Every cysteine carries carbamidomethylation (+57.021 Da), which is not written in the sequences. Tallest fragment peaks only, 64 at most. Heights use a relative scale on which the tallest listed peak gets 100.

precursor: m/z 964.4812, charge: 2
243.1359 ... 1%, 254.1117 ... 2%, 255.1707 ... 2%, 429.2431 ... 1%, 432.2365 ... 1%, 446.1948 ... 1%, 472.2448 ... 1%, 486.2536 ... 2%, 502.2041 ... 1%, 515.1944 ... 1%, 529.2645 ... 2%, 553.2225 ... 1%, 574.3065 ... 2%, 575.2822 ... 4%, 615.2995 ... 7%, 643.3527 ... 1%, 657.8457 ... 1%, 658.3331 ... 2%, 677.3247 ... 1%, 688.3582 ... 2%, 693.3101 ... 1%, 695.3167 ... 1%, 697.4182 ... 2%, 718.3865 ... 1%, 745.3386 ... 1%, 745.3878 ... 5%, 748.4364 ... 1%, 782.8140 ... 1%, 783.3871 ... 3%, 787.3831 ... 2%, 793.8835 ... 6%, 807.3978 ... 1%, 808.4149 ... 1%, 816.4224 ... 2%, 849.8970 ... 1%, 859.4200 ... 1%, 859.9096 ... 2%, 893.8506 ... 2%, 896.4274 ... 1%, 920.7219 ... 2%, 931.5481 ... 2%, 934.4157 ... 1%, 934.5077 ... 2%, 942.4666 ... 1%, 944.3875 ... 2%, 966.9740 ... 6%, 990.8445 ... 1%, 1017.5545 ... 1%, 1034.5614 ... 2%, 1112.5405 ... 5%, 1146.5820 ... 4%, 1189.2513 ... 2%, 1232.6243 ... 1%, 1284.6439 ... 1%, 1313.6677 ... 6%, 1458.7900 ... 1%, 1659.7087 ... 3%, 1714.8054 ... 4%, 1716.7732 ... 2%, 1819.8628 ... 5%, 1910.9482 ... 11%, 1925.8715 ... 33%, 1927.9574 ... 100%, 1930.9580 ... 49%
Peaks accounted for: 575.28 y5; 688.36 y6 +L; 745.39 y7 +G; 816.42 y8 +A; 1313.67 y12; 793.88 y15++ +EGS; 615.30 b6; 783.39 b8 +PA; 1112.54 b10 +EK(lac); 849.90 y16-NH3++; 1927.96 parent
Sequence: VIEEGSPAEK(lac)AGLLDGDR (prob. 0.40); or none of these (prob. 0.60)
Measured neutral mass: 1926.948 Da

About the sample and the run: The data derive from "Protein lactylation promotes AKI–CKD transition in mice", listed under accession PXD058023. Derived from Mus musculus. Experimental condition: material: kidney. The protein sample was treated with trypsin for digestion. Tandem mass spectra were obtained on timsTOF Pro. These are deconvoluted peaks, so an ion of higher charge, the precursor included, can appear at its 1+ m/z.